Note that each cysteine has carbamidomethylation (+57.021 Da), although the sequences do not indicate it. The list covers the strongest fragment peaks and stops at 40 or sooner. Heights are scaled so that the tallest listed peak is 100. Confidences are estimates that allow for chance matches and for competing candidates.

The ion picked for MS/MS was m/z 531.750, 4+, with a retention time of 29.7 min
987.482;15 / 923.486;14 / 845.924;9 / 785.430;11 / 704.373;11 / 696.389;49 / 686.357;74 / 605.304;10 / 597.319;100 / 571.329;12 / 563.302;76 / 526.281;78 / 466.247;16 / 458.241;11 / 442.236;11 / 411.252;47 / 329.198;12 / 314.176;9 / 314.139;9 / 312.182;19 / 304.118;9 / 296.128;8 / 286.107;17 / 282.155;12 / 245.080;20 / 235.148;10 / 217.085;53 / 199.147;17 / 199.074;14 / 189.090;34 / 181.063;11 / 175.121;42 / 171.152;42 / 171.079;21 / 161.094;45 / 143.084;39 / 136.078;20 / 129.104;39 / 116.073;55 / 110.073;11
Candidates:
* DGSAPYGARYVGSM(ox)VADVHR, probability 90%
Matched intensity: 36%
Protein's organism: Homo sapiens
Precursor neutral mass: 2122.971 Da
Order not shown by the fragments: D1-V11, G12-M14
Interpreted peaks:
110.073: imm H
136.078: imm Y
175.121: y1+
312.182: y2+
411.252: y3+
526.281: y4+
597.319: y5+
696.389: y6+
923.486: y9-CH4SO+
987.482: y9+

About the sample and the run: Sample: Homo sapiens. MS2 fragmentation method: HCD.